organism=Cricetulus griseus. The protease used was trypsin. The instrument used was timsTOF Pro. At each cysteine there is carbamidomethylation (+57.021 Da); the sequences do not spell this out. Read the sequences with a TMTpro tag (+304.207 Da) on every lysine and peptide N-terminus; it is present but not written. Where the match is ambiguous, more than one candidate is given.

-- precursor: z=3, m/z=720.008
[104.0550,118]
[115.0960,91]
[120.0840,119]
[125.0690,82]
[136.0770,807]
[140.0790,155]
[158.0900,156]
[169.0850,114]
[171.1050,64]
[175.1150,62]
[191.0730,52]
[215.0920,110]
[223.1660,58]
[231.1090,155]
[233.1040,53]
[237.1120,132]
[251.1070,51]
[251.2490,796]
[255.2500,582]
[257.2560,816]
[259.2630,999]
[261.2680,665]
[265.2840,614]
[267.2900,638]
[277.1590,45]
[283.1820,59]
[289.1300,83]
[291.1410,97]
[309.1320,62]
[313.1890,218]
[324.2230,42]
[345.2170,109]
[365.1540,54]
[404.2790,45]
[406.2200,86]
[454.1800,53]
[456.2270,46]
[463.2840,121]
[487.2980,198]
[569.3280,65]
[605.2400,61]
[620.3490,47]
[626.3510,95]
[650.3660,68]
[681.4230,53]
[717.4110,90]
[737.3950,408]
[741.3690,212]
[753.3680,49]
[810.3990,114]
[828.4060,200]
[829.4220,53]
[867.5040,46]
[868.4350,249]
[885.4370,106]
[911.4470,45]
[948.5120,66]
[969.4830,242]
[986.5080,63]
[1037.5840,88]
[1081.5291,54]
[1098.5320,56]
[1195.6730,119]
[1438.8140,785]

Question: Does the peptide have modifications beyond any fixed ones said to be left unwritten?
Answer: The answer is no.

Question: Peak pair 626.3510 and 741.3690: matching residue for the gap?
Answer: The peaks are 115.0180 apart, matching aspartate (D) with residue mass 115.0269.

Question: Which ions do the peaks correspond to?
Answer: y4 (487.2980), y5 +Y (650.3660), y6 +S (737.3950), y7 +M (868.4350), y8 +T (969.4830), y9 +E (1098.5320), b2 +SA (463.2840), b3 +Y (626.3510), b4 +D (741.3690), b5 +S (828.4060), y1-NH3 (158.0900), b5-H2O (810.3990), b6-H2O (911.4470), internal AQI (313.1890), immonium M (104.0550), immonium Y (136.0770)

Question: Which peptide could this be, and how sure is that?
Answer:
  SAYDSTMETMSYAQIR (0.99)